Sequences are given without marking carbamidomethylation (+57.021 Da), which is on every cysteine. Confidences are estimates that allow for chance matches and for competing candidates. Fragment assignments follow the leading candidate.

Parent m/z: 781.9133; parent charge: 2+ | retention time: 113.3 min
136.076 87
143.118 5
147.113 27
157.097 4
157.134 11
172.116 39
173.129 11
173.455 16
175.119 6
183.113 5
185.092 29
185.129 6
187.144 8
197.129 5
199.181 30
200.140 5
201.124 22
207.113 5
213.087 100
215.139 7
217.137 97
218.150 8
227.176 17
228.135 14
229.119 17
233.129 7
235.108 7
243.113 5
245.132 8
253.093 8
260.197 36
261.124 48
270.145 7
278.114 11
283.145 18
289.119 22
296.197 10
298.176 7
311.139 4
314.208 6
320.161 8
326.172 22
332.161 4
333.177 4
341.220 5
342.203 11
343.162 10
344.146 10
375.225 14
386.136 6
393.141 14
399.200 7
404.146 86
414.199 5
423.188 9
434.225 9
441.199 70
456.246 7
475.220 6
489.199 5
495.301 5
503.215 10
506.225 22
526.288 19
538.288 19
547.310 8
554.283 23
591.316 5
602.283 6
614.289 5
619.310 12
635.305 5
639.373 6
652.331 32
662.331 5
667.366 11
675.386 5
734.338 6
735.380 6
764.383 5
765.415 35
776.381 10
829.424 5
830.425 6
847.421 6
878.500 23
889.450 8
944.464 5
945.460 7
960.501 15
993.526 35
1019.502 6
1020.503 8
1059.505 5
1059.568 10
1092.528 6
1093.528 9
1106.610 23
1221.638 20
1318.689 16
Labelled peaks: y1 (147.113) | y2 (260.197) | y3 (375.225) | y4 (538.288) | y5 (652.331) | y6 (765.415) | y7 (878.500) | y8 (993.526) | y9 (1106.610) | y10 (1221.638) | y11 (1318.689) | b2 (245.132) | y5-NH3 (635.305) | a2 (217.137) | internal IPD (326.172) | internal ILN (341.220) | internal IDI (342.203) | internal DID (344.146) | internal NYD (393.141) | internal PDID (441.199) | internal DILN (456.246) | internal LNYD (506.225) | internal PDIDI (554.283) | internal PDIDIL (667.366) | immonium Y (136.076)
What it could be:
#1 MIPDIDILNYDIK (confidence 0.99)
Mods: none
Theoretical neutral mass: 1561.8062 Da
Precursor error: +3.8 ppm
Explained intensity: 43%
Bonds covered: 11 of 12
Protein match: AlgX/AlgJ SGNH hydrolase-like domain-containing protein (HMPREF0397_1937, D5RFF2)
Residues: 381-393
Observed mass: 1561.812 Da
Order taken from the database: M1-I2

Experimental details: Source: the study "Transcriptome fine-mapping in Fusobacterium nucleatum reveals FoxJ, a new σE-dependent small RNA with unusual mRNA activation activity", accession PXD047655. The sample was prepared from Fusobacterium nucleatum subsp. nucleatum ATCC 23726. Sample details: strain: ATCC 23726; material: cells; genome: NZ_CP028109.1. Proteins were cut into peptides with trypsin. Instrument: Orbitrap Fusion; fragmentation: HCD.